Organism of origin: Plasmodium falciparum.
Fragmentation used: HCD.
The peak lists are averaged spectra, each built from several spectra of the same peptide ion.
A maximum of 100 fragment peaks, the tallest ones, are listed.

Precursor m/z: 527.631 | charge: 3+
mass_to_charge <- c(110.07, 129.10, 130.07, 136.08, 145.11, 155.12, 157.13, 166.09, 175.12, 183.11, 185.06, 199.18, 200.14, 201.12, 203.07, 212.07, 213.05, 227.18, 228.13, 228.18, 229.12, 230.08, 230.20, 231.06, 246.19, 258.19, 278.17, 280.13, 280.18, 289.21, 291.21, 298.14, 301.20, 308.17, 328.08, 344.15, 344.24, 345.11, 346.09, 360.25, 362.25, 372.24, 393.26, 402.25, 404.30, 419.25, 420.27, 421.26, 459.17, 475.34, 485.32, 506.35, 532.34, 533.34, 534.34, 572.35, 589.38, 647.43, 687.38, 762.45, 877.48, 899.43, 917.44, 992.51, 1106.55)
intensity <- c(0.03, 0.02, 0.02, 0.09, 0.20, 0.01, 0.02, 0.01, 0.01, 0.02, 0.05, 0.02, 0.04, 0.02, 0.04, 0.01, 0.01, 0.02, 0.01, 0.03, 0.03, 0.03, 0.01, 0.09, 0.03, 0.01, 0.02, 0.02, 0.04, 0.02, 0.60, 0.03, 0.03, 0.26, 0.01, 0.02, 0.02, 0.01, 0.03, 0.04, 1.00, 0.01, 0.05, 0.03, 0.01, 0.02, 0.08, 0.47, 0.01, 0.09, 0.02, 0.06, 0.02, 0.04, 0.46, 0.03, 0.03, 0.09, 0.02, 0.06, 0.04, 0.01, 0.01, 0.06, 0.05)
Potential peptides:
  [+144.1021]-YIIIDDDNIAK[+144.1021] - 99%
Modifications: an iTRAQ 4-plex tag on the N-terminus and an iTRAQ 4-plex tag on K11
Chemical formula: C66[13C]6H117N15[15N]2O22
Calculated mass: 1579.8701 Da
Explained intensity: 85%
Order not shown by the fragments: none
Fragment annotation: Y immonium 136.08, cleaved tag 145.11, internal II-CO 199.18, internal NI-CO 200.14, internal ID-CO 201.12, internal DD-CO 203.07, internal II 227.18, internal NI 228.13, internal ID 229.12, internal DN 230.08, internal DD 231.06, a1 280.18, y1 291.21, b1 308.17, internal IDD 344.15, y2-H2O 344.24, internal DDN 345.11, internal DDD 346.09, y2 362.25, a2 393.26, b2 421.26, internal IDDD 459.17, y3 475.34, a3 506.35, b3 534.34, y4-NH3 572.35, y4 589.38, b4 647.43, y5-NH3 687.38, b5 762.45, b6 877.48, y7-NH3 917.44, b7 992.51, b8 1106.55